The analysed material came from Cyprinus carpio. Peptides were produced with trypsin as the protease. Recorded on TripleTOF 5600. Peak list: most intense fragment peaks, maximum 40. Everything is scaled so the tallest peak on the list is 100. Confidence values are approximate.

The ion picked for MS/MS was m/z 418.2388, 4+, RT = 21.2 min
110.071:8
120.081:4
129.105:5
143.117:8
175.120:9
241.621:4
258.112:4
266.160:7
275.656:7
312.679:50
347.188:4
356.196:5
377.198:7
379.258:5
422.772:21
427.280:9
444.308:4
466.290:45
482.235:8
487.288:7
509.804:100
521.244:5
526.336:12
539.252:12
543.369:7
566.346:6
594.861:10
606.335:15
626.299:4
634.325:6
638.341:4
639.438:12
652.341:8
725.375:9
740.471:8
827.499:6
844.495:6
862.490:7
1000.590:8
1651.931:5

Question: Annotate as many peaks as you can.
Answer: 110.071 (immonium H), 175.120 (y1), 241.621 (b4^2), 266.160 (b2), 379.258 (y6^2), 422.772 (y7^2), 427.280 (y3-17), 444.308 (y3), 466.290 (y8^2), 482.235 (b4), 509.804 (y9^2), 521.244 (b5-18), 526.336 (y4-17), 539.252 (b5), 543.369 (y4), 566.346 (y10^2), 594.861 (y11^2), 634.325 (b6-18), 639.438 (y5-17), 652.341 (b6), 740.471 (y6-17), 827.499 (y7-17), 1000.590 (y9-18)

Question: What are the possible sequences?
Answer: HKTDGLSSSTLVLRR - 99%